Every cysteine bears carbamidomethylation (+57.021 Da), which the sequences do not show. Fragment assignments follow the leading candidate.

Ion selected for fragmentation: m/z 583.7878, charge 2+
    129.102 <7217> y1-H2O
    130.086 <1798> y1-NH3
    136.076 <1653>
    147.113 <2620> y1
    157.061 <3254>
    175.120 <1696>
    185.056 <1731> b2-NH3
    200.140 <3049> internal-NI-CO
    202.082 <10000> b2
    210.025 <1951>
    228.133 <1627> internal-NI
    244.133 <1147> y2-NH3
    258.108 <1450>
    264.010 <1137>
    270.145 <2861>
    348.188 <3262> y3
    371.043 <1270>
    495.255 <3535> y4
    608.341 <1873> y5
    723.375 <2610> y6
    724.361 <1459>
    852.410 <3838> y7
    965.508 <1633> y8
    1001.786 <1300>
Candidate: SNIEDIFSNK 0.99
Calculated monoisotopic mass: 1165.5615 Da
Error: -0.4 ppm
Bond coverage: 7 of 9
Neutral mass: 1165.561 Da

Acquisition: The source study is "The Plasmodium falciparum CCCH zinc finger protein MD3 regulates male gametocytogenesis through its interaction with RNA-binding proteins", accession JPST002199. The sample: organism: Plasmodium falciparum. Proteins were subjected to digestion with trypsin. The spectra were recorded with HCD fragmentation.